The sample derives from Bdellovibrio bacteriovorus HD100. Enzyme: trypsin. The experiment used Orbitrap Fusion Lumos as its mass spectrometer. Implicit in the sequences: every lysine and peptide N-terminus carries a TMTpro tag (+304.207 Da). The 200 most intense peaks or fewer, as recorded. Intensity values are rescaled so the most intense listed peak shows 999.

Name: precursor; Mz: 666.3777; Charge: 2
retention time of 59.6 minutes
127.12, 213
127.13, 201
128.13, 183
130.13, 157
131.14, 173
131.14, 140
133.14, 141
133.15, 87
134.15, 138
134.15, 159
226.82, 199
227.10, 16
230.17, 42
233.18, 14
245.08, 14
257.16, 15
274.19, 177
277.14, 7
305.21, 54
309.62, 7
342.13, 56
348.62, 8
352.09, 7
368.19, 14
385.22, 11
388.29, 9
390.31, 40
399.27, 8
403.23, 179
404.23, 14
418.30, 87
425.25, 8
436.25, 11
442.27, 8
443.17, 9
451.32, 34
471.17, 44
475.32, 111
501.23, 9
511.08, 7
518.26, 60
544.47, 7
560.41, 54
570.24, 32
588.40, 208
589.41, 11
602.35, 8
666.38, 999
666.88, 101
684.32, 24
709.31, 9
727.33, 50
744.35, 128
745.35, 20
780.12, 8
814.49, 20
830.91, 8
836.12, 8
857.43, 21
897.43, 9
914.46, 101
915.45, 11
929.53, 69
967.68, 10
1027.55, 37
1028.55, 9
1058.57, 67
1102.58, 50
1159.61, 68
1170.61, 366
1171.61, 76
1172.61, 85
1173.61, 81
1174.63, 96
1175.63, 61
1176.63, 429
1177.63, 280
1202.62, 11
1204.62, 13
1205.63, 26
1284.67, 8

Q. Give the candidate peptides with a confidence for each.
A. LGIPEDEVR
Conf.: very strong, 99%

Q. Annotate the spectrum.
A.
m/z 274.19: y2
m/z 403.23: y3
m/z 518.26: y4
m/z 744.35: y6
m/z 857.43: y7
m/z 914.46: y8
m/z 418.30: b1
m/z 475.32: b2
m/z 588.40: b3
m/z 814.49: b5
m/z 929.53: b6
m/z 1058.57: b7
m/z 257.16: y2-NH3
m/z 385.22: y3-H2O
m/z 501.23: y4-NH3
m/z 727.33: y6-NH3
m/z 897.43: y8-NH3
m/z 390.31: a1
m/z 560.41: a3
m/z 666.38: precursor++
m/z 227.10: int(PE)
m/z 245.08: int(ED)
m/z 342.13: int(PED)
m/z 471.17: int(PEDE)
m/z 570.24: int(PEDEV)
m/z 305.21: whole tag
m/z 127.12: reporter ion
m/z 127.13: reporter ion
m/z 128.13: reporter ion
m/z 130.13: reporter ion
m/z 131.14: reporter ion
m/z 131.14: reporter ion
m/z 133.14: reporter ion
m/z 133.15: reporter ion
m/z 134.15: reporter ion
m/z 134.15: reporter ion
m/z 404.23: y3 M+1
m/z 589.41: b3 M+1
m/z 666.88: precursor++ M+1
m/z 745.35: y6 M+1
m/z 915.45: y8 M+1